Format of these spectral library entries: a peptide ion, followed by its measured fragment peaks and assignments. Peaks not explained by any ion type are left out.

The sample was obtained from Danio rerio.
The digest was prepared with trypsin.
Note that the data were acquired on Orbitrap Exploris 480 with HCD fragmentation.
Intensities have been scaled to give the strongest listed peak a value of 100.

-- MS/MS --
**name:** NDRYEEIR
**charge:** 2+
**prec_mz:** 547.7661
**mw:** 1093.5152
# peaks
{963.4543, 9} y7-NH3
{920.4133, 17} b7
{892.4214, 6} a7
{848.4219, 8} y6-NH3
{807.3271, 100} b6
{790.3072, 7} b6-NH3
{779.3296, 23} a6
{709.3528, 31} y5
{678.2849, 20} b5
{539.2536, 52} precursor-NH3²⁺
{538.7585, 6} precursor-H2O²⁺
{433.2307, 58} y6²⁺
{417.2458, 12} y3
{386.1748, 8} b3
{369.1503, 6} b3-NH3
{288.2035, 84} y2
{271.1765, 7} y2-NH3
{175.1193, 50} y1
{158.0929, 14} y1-NH3
{136.0760, 11} Imm-Y
{112.0869, 7} Imm-R-NH3
Confidence: 0.99

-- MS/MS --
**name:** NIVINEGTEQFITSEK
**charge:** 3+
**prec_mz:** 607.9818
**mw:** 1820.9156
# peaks
{981.4834, 12} y8
{852.4443, 21} y7
{835.4253, 11} y7-NH3
{724.3910, 27} y6
{577.3169, 21} y5
{464.2362, 28} y4
{363.1861, 11} y3
{327.2036, 19} b3
{228.1349, 45} b2
{200.1398, 100} a2
{147.1131, 10} y1
{120.0811, 38} Imm-F
Confidence: 0.99

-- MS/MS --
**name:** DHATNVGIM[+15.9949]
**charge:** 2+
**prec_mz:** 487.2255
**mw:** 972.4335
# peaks
{808.3945, 7} b8
{780.4025, 5} a8
{695.3115, 41} b7
{678.2881, 8} b7-NH3
{677.2985, 7} b7-H2O
{667.3175, 3} a7
{638.2903, 14} b6
{620.2787, 4} b6-H2O
{610.2953, 5} a6
{539.2201, 20} b5
{522.1990, 3} b5-NH3
{521.2098, 7} b5-H2O
{425.1777, 8} b4
{407.1689, 3} b4-H2O
{324.1302, 14} b3
{306.1189, 3} b3-H2O
{279.1375, 10} y2
{253.0939, 20} b2
{225.0992, 3} a2
{215.1394, 4} y2-CH4SO
{166.0534, 100} y1
{110.0713, 7} Imm-H
Confidence: 0.99

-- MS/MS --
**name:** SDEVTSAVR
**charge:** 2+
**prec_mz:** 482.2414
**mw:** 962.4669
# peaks
{632.3740, 50} y6
{533.3057, 100} y5
{432.2591, 21} y4
{345.2229, 11} y3
{332.1088, 36} b3
{203.0664, 48} b2
{175.1189, 19} y1
{175.0713, 20} a2
Confidence: 0.99

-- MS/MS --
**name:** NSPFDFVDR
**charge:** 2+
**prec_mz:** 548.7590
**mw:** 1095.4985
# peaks
{895.4302, 71} y7
{798.3781, 68} y6
{651.3099, 59} y5
{536.2840, 31} y4
{448.2177, 43} y7²⁺
{360.1550, 16} internal-PFD
{271.1406, 41} a3
{202.0824, 16} b2
{175.1195, 31} y1
{174.0880, 31} a2
{120.0808, 100} Imm-F
Confidence: 0.99